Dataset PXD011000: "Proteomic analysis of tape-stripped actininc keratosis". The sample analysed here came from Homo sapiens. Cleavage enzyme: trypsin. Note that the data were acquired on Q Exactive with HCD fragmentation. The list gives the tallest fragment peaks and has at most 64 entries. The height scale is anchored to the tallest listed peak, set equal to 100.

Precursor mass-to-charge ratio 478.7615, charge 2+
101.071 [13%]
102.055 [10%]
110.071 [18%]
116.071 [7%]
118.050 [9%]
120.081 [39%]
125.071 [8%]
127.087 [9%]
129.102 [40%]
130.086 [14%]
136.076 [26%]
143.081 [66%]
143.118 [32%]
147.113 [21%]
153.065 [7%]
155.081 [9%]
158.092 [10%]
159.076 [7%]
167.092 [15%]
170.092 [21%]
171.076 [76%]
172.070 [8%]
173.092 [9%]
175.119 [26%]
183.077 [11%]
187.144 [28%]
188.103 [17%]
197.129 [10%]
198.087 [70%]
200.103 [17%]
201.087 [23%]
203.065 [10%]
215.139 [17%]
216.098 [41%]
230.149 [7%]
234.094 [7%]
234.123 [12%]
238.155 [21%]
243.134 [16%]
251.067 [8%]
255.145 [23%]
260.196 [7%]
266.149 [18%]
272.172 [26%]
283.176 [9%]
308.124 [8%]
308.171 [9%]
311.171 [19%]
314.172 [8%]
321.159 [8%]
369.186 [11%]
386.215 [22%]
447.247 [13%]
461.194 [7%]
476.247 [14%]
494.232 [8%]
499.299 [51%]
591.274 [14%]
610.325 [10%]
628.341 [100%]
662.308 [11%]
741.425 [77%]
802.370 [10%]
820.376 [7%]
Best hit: [+57.0215]-GTIEINPR
Certainty: moderate, 70%
Close rivals: another sequence or form (very low, 30%)
Ions assigned:
- 102.055: imm. E
- 158.092: y1-NH3
- 175.119: y1
- 188.103: a2
- 198.087: b2-H2O
- 216.098: b2
- 255.145: y2-NH3
- 272.172: y2
- 311.171: b3-H2O
- 369.186: y3-NH3
- 386.215: y3
- 499.299: y4
- 610.325: y5-H2O
- 628.341: y5
- 741.425: y6